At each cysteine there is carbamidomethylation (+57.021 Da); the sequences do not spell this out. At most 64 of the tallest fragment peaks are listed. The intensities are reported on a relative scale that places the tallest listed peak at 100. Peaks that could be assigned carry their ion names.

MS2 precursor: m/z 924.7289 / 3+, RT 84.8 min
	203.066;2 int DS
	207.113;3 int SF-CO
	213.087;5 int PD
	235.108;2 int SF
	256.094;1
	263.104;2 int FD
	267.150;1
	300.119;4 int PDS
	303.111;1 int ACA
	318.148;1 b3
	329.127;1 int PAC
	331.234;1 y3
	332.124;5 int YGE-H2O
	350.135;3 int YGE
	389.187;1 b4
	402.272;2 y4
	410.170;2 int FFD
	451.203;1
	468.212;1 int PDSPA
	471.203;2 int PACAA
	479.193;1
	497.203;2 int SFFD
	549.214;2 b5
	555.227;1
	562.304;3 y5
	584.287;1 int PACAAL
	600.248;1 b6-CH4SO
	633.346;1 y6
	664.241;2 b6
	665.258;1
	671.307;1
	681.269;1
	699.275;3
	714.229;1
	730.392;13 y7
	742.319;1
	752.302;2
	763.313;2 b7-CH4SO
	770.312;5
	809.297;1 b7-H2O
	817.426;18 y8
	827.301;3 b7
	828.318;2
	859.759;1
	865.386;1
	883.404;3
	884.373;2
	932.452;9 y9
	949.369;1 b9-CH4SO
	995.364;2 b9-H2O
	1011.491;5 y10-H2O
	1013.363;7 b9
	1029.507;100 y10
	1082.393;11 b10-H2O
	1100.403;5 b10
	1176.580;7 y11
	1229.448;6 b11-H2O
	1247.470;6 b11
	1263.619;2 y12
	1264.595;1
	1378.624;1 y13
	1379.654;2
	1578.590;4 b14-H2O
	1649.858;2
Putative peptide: IGM(ox)ACDYGESFFDSFPDSPACAALK
Assignment confidence: 99%
Modifications: oxidation on M3
Calculated mass: 2771.1553 Da
Share of listed intensity explained: 88%
Backbone bonds with an ion: 19 of 24
Protein: Cytosolic Fe-S cluster assembly factor NBP35 (NBP35, A0A8S8ZC52)
Taxon: Sordaria macrospora

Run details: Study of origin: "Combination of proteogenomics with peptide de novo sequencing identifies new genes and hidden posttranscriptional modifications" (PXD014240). organism=Sordaria macrospora. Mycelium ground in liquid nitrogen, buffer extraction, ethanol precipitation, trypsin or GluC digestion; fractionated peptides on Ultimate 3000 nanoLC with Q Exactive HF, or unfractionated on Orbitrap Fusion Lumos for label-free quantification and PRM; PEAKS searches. Sample conditions: strain: R19027 (wild type); genotype: wild type; genome: PRJNA391581; material: mycelium; time: 7 days; medium: BMM liquid medium; method: trypsin digestion, pH 8. Proteolysis: trypsin.